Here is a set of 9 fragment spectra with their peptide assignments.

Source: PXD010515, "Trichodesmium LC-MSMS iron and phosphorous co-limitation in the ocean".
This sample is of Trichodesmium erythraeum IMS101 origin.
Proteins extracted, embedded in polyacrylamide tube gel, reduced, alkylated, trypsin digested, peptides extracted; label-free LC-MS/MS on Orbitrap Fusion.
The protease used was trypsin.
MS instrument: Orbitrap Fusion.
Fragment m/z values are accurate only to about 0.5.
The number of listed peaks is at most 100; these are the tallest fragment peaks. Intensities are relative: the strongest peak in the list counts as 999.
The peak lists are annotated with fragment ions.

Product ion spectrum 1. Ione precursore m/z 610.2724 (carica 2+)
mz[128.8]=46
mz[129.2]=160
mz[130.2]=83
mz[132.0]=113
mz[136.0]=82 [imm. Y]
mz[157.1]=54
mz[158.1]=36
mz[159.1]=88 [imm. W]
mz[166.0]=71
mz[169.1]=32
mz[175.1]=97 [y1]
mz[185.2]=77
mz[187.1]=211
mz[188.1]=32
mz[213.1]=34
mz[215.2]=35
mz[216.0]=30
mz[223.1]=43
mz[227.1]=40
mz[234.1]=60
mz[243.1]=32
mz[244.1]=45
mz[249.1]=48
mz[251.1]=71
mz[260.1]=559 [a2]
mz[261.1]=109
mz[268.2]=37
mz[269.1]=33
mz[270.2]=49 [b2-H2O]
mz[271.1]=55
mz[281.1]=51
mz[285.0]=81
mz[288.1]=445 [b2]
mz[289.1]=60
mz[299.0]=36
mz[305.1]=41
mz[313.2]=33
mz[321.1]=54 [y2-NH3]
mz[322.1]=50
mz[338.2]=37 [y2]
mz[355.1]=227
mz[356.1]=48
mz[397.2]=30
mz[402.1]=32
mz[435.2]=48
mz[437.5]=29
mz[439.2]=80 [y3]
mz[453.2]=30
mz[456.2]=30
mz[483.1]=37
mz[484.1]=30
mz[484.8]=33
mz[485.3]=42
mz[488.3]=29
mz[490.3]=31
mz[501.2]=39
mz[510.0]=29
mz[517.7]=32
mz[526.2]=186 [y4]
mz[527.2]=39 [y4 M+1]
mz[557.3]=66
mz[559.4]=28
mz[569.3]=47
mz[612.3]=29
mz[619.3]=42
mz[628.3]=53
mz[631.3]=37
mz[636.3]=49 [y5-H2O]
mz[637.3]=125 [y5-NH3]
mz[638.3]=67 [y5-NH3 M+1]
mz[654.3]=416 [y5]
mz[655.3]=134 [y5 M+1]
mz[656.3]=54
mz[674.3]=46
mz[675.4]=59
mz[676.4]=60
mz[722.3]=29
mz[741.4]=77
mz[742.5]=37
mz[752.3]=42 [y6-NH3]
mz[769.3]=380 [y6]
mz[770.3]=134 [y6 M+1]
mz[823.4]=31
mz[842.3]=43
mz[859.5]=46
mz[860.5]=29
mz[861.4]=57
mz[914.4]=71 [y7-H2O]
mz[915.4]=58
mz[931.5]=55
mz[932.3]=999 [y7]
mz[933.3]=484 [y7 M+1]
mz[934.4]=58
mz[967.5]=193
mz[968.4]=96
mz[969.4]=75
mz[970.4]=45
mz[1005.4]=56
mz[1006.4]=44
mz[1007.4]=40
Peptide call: TWYDQSTYR
ID confidence: firm
PTMs: none
Protein match: Glycoside hydrolase, family 57 (Tery_0045, Q11AB3)
Precursor neutral mass: 1218.530 Da

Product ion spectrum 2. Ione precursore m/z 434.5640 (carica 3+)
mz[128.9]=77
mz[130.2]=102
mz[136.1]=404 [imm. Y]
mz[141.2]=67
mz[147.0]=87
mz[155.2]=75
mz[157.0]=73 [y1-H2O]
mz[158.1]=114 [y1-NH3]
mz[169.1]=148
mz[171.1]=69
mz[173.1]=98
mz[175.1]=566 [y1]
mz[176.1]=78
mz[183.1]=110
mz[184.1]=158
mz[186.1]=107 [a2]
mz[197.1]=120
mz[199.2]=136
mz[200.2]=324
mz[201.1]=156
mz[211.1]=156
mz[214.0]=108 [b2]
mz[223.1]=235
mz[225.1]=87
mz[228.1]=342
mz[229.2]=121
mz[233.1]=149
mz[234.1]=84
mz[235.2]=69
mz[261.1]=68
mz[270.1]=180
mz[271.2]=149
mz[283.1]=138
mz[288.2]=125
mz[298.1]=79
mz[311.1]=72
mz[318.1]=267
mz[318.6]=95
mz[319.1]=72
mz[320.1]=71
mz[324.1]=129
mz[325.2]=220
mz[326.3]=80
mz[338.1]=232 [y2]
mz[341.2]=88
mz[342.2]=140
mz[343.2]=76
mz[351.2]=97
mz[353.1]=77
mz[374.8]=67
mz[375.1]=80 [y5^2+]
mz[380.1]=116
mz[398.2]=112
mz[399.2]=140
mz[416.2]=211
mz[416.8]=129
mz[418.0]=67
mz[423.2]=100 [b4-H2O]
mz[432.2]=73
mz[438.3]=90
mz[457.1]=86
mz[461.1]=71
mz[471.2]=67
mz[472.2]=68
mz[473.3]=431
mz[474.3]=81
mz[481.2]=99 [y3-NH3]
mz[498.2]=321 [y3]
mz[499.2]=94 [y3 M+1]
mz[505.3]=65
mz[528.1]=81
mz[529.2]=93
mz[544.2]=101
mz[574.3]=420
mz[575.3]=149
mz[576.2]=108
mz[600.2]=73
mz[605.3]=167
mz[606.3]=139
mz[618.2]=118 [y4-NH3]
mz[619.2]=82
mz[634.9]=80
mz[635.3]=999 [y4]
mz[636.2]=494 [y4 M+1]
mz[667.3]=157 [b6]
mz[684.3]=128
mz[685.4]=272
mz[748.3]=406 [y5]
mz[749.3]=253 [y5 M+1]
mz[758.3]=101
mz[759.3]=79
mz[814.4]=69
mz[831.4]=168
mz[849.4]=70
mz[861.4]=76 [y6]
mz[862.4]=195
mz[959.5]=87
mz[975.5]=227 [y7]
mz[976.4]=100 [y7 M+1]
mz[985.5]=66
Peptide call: VNLNLIHC(+57.02)YR
ID confidence: firm
PTMs: carbamidomethylation on C8
Protein match: Nitrogenase protein alpha chain (nifD, O84929)
Precursor neutral mass: 1300.670 Da

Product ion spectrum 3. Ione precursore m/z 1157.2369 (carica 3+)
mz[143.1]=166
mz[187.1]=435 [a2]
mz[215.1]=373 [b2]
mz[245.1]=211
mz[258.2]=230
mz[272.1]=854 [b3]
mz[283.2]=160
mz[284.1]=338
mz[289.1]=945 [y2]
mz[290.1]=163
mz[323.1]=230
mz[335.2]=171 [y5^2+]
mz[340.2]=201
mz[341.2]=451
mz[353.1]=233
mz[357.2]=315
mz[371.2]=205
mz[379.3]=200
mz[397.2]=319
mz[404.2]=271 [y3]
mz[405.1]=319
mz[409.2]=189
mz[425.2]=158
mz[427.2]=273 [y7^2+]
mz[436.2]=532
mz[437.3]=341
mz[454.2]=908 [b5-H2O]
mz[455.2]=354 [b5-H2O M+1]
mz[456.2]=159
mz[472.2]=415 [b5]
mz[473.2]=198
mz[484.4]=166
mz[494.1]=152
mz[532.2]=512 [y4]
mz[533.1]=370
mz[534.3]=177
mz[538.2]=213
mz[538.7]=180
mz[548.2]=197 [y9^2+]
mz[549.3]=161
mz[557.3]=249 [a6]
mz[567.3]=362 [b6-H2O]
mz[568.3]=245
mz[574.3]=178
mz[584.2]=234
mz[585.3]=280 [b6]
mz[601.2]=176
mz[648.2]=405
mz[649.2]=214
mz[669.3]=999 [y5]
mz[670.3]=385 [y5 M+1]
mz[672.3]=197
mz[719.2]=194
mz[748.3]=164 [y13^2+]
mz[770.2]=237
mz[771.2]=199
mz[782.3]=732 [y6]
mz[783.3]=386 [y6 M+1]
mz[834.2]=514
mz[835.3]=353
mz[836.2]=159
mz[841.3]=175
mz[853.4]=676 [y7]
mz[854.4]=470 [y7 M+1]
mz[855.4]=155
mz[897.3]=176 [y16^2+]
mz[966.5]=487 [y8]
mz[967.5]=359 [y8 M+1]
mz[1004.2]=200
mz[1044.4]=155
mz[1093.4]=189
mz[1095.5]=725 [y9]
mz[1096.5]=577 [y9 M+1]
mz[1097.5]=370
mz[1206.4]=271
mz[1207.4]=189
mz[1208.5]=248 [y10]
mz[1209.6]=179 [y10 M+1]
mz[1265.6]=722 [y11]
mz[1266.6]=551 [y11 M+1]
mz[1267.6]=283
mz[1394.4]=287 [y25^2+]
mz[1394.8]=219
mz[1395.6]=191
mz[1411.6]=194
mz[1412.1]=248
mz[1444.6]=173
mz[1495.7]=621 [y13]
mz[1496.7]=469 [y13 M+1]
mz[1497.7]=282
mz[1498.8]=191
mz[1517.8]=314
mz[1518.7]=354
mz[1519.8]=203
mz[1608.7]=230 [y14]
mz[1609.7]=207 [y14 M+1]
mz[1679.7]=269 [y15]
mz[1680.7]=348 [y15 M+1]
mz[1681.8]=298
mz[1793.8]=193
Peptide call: TLGISLPM(+15.99)C(+57.02)QDADSTAIAITEGIELALHQDNR
ID confidence: firm
PTMs: oxidation on M8 and carbamidomethylation on C9
Protein match: Probable cytosol aminopeptidase (pepA, Q11A96)
Precursor neutral mass: 3468.689 Da

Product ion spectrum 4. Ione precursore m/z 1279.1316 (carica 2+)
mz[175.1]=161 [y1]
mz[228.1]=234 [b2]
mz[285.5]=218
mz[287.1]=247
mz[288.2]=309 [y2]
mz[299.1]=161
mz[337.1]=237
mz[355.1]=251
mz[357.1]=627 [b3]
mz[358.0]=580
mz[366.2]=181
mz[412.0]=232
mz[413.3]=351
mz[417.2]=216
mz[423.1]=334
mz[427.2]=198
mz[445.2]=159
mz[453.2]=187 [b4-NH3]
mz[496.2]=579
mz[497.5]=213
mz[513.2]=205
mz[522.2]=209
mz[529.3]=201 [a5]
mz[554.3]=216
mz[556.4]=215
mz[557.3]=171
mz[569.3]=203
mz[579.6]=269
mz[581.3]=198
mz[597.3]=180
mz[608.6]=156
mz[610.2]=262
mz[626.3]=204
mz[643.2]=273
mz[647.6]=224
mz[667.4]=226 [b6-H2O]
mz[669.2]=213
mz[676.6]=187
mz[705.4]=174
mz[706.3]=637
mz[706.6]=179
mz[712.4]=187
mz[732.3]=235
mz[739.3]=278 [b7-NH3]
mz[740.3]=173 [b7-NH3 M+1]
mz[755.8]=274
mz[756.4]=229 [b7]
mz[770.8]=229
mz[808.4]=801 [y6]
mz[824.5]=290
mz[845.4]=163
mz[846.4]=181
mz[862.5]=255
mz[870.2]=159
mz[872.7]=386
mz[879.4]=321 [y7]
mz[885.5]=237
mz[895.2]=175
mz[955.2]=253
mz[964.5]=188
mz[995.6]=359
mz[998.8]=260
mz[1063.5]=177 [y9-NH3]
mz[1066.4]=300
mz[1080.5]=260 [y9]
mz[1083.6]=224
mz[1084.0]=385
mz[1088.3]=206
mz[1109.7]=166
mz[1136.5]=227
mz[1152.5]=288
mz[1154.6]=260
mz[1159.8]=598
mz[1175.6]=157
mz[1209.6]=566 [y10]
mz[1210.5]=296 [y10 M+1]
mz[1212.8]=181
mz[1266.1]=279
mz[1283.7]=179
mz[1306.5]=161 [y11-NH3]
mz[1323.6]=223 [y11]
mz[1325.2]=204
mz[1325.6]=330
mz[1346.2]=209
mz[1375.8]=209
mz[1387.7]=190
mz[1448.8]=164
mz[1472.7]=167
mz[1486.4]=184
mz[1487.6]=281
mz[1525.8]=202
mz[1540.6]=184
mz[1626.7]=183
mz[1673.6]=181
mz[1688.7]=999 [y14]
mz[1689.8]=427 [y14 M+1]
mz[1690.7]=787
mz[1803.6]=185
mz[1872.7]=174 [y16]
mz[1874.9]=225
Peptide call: LNELSQAITTYNENSATQYQLR
ID confidence: firm
PTMs: none
Protein match: Uncharacterized protein (Tery_1093, Q116W5)
Precursor neutral mass: 2556.249 Da

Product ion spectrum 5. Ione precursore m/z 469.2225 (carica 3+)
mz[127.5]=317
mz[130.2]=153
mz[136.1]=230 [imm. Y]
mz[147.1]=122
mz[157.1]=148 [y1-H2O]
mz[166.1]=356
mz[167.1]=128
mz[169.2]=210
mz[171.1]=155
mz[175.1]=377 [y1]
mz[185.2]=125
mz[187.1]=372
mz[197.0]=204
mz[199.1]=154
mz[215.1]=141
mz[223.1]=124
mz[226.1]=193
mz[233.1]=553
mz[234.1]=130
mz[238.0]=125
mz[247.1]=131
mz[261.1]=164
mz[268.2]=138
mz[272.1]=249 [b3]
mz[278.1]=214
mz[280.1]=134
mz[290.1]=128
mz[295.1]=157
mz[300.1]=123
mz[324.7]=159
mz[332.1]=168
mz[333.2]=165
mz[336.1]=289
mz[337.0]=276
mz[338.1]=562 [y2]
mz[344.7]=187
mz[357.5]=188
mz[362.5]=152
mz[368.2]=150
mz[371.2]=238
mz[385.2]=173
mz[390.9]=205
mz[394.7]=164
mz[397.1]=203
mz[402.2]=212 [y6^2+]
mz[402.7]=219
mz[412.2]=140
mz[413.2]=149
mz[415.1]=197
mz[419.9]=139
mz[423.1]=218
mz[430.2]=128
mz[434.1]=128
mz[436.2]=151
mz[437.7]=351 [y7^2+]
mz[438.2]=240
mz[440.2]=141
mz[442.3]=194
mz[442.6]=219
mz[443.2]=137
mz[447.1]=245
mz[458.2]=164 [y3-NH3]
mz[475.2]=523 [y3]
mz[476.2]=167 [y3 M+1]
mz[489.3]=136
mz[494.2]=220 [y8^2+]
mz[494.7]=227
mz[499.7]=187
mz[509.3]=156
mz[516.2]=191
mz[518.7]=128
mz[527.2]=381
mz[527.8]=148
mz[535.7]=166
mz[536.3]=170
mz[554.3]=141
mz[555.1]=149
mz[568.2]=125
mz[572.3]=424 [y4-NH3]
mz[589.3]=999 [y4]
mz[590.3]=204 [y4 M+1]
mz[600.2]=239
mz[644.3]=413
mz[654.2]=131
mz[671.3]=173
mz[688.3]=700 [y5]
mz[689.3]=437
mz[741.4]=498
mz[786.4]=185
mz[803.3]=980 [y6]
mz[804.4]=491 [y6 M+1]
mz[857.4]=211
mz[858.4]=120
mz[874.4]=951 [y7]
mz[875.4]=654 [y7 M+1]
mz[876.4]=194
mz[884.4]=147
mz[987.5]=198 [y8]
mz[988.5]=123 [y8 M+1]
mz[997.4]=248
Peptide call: GDVM(+15.99)LADVNHYR
ID confidence: firm
PTMs: oxidation on M4
Protein match: Light-independent protochlorophyllide reductase subunit B (chlB, Q10Y17)
Precursor neutral mass: 1404.646 Da

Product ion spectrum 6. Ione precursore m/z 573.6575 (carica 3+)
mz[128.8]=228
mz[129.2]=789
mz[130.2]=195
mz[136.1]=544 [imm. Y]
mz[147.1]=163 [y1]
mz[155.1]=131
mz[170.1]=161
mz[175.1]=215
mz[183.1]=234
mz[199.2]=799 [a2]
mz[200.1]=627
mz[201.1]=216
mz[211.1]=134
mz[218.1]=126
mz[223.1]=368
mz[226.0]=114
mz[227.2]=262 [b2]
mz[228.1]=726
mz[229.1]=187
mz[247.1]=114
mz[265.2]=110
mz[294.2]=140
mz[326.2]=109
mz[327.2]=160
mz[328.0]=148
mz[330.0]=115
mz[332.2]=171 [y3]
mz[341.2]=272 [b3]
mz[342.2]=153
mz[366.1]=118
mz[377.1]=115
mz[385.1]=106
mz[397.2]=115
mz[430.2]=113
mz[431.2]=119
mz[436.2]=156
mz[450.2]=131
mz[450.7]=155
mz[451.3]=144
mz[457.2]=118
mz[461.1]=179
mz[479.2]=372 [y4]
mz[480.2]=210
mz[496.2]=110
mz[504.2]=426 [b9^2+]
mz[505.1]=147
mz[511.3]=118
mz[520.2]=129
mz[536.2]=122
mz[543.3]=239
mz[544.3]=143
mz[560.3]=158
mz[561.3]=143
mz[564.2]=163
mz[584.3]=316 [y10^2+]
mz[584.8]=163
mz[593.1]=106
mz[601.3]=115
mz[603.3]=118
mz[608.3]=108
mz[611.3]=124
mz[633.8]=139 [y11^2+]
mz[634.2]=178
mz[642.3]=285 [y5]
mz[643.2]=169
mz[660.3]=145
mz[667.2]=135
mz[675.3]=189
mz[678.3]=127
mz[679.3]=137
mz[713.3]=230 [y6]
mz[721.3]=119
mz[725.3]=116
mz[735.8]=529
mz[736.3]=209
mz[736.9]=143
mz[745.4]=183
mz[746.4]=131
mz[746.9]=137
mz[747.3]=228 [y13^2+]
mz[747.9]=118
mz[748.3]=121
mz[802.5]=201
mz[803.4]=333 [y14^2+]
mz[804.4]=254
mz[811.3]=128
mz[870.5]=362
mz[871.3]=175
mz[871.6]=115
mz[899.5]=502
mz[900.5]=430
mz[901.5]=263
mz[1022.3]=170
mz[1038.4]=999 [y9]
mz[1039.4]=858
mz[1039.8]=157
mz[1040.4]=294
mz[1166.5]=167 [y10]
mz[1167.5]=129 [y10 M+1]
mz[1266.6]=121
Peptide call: LLNIVKPNNAYFGQK
ID confidence: firm
PTMs: none
Protein match: Bifunctional pantoate ligase/cytidylate kinase (panC/cmk, Q110U9)
Precursor neutral mass: 1717.951 Da

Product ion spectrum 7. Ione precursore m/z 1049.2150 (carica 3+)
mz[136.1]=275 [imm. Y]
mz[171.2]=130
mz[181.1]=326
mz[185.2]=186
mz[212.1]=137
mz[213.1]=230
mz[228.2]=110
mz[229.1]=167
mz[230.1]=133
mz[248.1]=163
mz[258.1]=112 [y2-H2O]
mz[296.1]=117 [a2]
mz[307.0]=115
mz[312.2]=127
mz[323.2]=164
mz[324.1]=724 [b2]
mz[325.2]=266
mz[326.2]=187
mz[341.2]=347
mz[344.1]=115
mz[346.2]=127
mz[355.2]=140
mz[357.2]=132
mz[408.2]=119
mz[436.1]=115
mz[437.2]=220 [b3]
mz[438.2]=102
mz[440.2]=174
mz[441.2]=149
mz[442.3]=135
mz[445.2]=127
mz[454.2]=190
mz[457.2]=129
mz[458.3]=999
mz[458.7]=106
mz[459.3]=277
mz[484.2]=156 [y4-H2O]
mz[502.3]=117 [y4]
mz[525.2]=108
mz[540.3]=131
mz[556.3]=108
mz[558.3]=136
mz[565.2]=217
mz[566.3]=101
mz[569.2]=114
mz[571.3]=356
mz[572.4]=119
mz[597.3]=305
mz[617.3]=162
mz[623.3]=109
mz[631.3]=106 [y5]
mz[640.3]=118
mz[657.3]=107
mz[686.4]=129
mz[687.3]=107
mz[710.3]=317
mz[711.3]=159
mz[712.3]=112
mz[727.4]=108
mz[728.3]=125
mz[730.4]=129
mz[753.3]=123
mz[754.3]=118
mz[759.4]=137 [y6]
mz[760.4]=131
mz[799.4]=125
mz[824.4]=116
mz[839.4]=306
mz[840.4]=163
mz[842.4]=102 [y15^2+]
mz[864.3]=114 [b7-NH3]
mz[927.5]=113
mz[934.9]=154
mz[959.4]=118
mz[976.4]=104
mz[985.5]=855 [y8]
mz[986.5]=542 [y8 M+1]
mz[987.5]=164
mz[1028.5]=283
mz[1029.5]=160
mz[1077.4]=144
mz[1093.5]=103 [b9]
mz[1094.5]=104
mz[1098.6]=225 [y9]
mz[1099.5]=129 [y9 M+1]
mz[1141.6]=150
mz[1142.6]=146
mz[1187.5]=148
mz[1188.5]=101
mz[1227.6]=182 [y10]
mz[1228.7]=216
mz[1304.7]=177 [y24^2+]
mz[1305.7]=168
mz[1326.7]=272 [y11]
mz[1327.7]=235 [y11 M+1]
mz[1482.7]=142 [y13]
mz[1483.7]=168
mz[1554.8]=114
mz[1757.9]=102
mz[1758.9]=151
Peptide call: YC(+57.02)ITNNDLVIVASEAGVVEIPEKEILEK
ID confidence: firm
PTMs: carbamidomethylation on C2
Protein match: glutamate synthase (ferredoxin) (Tery_0466, Q119A1)
Precursor neutral mass: 3144.623 Da

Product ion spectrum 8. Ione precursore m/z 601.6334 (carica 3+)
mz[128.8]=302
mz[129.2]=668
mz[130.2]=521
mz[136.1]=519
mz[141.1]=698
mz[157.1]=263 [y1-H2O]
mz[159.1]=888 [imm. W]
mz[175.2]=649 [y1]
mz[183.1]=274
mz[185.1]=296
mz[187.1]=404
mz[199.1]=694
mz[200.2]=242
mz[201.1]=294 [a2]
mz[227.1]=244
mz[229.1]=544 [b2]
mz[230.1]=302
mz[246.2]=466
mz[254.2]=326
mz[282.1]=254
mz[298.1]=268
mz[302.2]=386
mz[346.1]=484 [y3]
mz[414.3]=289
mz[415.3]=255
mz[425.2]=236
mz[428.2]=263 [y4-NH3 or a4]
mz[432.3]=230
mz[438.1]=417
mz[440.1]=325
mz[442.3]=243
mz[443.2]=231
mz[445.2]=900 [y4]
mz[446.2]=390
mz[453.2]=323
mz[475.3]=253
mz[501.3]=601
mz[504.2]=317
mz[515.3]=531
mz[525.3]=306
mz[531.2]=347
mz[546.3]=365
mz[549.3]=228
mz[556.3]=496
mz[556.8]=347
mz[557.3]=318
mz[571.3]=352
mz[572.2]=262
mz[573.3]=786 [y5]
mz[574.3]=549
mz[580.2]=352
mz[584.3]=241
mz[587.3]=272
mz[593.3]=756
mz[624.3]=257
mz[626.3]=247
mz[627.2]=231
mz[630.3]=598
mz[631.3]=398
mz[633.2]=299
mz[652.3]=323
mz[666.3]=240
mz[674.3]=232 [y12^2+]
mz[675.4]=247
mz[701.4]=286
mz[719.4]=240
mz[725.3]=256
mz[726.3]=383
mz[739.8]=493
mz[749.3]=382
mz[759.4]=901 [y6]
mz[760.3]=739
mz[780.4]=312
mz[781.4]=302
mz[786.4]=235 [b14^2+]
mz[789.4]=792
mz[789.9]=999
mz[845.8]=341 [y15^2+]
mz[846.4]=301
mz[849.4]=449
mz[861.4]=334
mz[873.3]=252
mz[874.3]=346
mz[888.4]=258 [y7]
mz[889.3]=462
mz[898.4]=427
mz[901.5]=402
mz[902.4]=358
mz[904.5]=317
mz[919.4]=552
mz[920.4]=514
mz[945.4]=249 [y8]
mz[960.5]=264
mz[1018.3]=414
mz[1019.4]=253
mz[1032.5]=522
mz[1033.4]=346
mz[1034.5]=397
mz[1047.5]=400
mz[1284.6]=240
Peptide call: LDVKPGM(+15.99)TGEWQVNGR
ID confidence: firm
PTMs: oxidation on M7
Protein match: Anti-sigma factor antagonist (Tery_1523, Q115L7)
Precursor neutral mass: 1801.878 Da

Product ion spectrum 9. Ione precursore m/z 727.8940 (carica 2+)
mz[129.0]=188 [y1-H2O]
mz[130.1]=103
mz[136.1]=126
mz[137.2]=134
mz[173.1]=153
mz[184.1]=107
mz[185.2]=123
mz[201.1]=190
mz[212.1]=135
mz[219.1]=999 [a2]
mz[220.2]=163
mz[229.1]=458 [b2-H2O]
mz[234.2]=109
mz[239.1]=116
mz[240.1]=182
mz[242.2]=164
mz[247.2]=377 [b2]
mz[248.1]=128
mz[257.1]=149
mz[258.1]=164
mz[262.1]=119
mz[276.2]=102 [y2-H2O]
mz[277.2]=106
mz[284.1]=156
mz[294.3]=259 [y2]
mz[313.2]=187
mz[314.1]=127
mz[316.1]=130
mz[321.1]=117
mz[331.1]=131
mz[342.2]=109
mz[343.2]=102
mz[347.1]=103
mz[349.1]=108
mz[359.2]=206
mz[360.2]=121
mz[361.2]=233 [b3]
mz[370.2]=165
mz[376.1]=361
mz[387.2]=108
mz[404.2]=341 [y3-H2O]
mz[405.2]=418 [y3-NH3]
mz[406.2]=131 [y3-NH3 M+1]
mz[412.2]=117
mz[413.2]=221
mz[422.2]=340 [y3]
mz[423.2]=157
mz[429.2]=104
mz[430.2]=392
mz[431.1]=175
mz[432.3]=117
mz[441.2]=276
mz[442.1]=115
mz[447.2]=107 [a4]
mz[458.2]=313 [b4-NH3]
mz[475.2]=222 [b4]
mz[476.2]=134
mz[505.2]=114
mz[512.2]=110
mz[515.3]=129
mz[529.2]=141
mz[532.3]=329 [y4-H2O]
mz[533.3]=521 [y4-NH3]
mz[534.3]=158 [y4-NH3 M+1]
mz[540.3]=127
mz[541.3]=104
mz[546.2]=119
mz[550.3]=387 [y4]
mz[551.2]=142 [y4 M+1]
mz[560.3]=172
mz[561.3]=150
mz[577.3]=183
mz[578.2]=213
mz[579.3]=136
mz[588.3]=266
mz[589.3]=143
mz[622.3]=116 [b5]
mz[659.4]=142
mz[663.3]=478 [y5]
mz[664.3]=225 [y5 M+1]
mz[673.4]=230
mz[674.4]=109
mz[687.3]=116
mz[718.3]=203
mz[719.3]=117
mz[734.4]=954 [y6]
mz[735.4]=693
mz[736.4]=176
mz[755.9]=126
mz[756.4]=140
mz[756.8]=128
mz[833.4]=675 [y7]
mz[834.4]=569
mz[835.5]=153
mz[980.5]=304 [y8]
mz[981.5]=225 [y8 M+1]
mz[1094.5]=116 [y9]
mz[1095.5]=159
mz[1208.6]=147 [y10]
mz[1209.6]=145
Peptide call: FVNNFVALQQFK
ID confidence: firm
PTMs: none
Protein match: Polysaccharide pyruvyl transferase domain-containing protein (Tery_2508, Q111W0)
Precursor neutral mass: 1453.773 Da